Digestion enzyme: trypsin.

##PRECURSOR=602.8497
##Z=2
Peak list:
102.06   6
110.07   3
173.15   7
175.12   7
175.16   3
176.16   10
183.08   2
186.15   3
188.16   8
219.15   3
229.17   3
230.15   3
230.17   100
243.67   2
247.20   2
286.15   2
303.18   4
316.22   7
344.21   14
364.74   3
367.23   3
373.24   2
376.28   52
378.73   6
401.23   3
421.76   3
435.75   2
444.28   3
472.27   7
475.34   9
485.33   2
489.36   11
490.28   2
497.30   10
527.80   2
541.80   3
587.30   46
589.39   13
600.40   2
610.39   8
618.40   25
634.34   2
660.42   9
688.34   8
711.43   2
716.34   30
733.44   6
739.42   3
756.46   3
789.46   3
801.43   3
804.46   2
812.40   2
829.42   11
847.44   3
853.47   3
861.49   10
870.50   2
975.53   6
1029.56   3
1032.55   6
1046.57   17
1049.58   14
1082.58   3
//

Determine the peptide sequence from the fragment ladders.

The precursor appears at m/z 602.8497 with charge 2+; its neutral mass is 1203.685 Da.

y ladder from the C-terminus, baseline water + proton = 19.018:
y1 376.28: +357.26 = K(+229.16)
y2 489.36: +113.08 = L/I
y3 618.40: +129.04 = E
y? 861.49: +243.09 = a gap (could be D + Q, or E + N, or G + W, in either order)
Beyond the last y ion, up to the whole peptide (MH+): 343.20 = N with the terminal +229.16

b ions: N-terminus first, starting mass one proton (1.007):
b1 344.21: +343.20 = N with the terminal +229.16
b2 401.23: +57.02 = G
b3 472.27: +71.04 = A
b4 587.30: +115.03 = D
b5 716.34: +129.04 = E
b6 829.42: +113.08 = L/I
Mass difference, last b ion to MH+ minus H2O: 357.26 = K(+229.16)

This spectrum was matched to [TMT6plex]-NGADEIK[TMT6plex], which has a computed mass of 1203.686 Da. Note that the steps do not separate L from I.

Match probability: 99%
Ion assignments: [(102.06, "immonium E"), (230.17, "tag ion"), (316.22, "a1"), (344.21, "b1"), (373.24, "a2"), (376.28, "y1"), (401.23, "b2"), (444.28, "a3"), (472.27, "b3"), (489.36, "y2"), (587.30, "b4"), (600.40, "y3-18"), (618.40, "y3"), (688.34, "a5"), (716.34, "b5"), (801.43, "a6"), (812.40, "b6-17"), (829.42, "b6"), (861.49, "y6")]